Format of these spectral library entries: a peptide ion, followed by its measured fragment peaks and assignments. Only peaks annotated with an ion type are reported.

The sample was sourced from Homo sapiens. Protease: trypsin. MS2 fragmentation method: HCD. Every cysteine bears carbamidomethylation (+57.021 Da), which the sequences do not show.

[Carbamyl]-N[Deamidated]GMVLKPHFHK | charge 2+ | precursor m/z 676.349
120.081 (0.03) <Imm-F>
129.102 (0.36) <y1-H2O+>
130.086 (0.11) <y1-NH3+>
147.112 (0.19) <y1+>
185.165 (0.03) <VL-CO internal>
213.159 (0.02) <VL internal>
226.153 (0.02) <KP internal>
235.118 (0.15) <PH internal>
242.186 (0.04) <LK internal>
257.139 (0.03) <HF-CO internal>
266.161 (0.19) <y2-H2O+>
284.171 (0.26) <y2+>
285.133 (0.13) <HF internal>
319.106 (0.16) <a3+>
329.090 (0.04) <b3-H2O+>
347.101 (1.00) <b3+>
382.185 (0.02) <PHF internal>
418.174 (0.03) <a4+>
431.239 (0.15) <y3+>
446.168 (0.32) <b4+>
510.280 (0.04) <KPHF internal>
519.245 (0.08) <PHFH internal>
559.252 (0.08) <b5+>
568.297 (0.10) <y4+>
603.297 (0.04) <b10++>
665.350 (0.69) <y5+>
667.345 (0.10) <p-H2O++>
667.844 (0.11) <p-H2O++ M+1>
793.442 (0.26) <y6+>
906.526 (0.36) <y7+>
921.452 (0.07) <b8+>
1040.533 (0.04) <a9+>
1068.525 (0.12) <b9+>
Estimated confidence: near certain, 99%

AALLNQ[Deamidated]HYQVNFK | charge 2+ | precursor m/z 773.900
120.081 (0.41) <Imm-F>
129.102 (0.45) <y1-H2O+>
130.086 (0.26) <y1-NH3+>
136.075 (0.43) <Imm-Y>
143.082 (0.22) <b2+>
147.112 (0.50) <y1+>
199.180 (0.16) <LL-CO internal>
214.118 (0.06) <VN internal>
227.175 (0.12) <LL internal>
228.133 (0.11) <LN internal>
256.165 (1.00) <b3+>
292.129 (0.06) <YQ internal>
294.181 (0.50) <y2+>
341.217 (0.11) <LLN internal>
369.251 (0.07) <b4+>
381.151 (0.11) <NQ[Deamidated]H internal>
391.196 (0.21) <y3-NH3+>
408.223 (0.44) <y3+>
468.244 (0.07) <y7++>
507.293 (0.25) <y4+>
589.786 (0.14) <y9++>
618.323 (0.16) <y5-NH3+>
635.355 (0.21) <y5+>
646.322 (0.30) <y10++>
702.867 (0.23) <y11++>
721.398 (0.07) <a7+>
738.380 (0.14) <y12++>
749.391 (0.16) <b7+>
765.392 (0.06) <p-NH3++>
798.413 (0.38) <y6+>
895.415 (0.11) <b8-NH3+>
912.458 (0.14) <b8+>
918.428 (0.14) <y7-NH3+>
935.472 (0.37) <y7+>
1040.512 (0.31) <b9+>
1064.513 (0.21) <y8+>
1139.577 (0.18) <b10+>
1161.528 (0.06) <y9-NH3+>
1178.554 (0.52) <y9+>
1253.619 (0.16) <b11+>
1291.632 (0.25) <y10+>
Estimated confidence: near certain, 98%

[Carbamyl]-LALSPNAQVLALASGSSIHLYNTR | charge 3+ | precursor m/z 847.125
129.102 (0.27) <a1+>
136.076 (0.07) <Imm-Y>
157.097 (0.48) <b1+>
157.133 (0.03) <AL-CO internal>
173.128 (0.02) <LS-CO internal>
175.118 (0.07) <y1+>
185.128 (0.11) <AL internal>
185.165 (0.02) <VL-CO internal>
200.138 (0.03) <a2+>
201.123 (0.10) <LS internal>
212.102 (0.13) <PN internal>
213.159 (0.03) <VL internal>
228.134 (1.00) <b2+>
254.149 (0.03) <ALS-H2O internal>
272.159 (0.10) <ALS internal>
283.139 (0.13) <PNA internal>
299.170 (0.02) <AQV internal>
313.222 (0.10) <a3+>
341.217 (0.30) <b3+>
390.208 (0.06) <y3+>
410.239 (0.02) <b4-H2O+>
411.196 (0.16) <PNAQ internal>
428.250 (0.10) <b4+>
510.263 (0.16) <PNAQV internal>
553.270 (0.16) <y4+>
617.809 (0.03) <y11++>
623.352 (0.09) <PNAQVL internal>
653.332 (0.08) <y12++>
666.355 (0.11) <y5+>
709.869 (0.06) <y13++>
710.380 (0.08) <b7+>
745.389 (0.06) <y14++>
801.929 (0.07) <y15++>
803.413 (0.21) <y6+>
906.988 (0.03) <y17-NH3++>
915.496 (0.03) <y17++>
916.495 (0.06) <y7+>
1003.530 (0.03) <y8+>
1004.527 (0.03) <y8+ M+1>
1008.032 (0.03) <y19++>
1048.050 (0.06) <y20-NH3++>
1056.560 (0.25) <y20++>
1057.063 (0.35) <y20++ M+1>
1090.566 (0.03) <y9+>
1100.076 (0.16) <y21++>
1147.584 (0.19) <y10+>
1234.611 (0.34) <y11+>
1305.650 (0.39) <y12+>
1418.740 (0.21) <y13+>
1489.771 (0.26) <y14+>
1602.853 (0.17) <y15+>
1701.933 (0.06) <y16+>
Estimated confidence: near certain, 99%

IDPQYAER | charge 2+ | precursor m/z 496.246
175.119 (0.15) <y1+>
198.124 (0.10) <PQ-CO internal>
201.123 (0.15) <a2+>
226.118 (0.19) <PQ internal>
229.119 (0.13) <b2+>
324.658 (0.03) <y5-H2O++>
373.678 (0.21) <y6-NH3++>
375.199 (0.13) <y3+>
382.190 (0.97) <y6++>
389.179 (0.05) <PQY internal>
538.262 (0.78) <y4+>
649.292 (0.13) <y5-NH3+>
666.321 (0.38) <y5+>
763.373 (1.00) <y6+>
Estimated confidence: near certain, 99%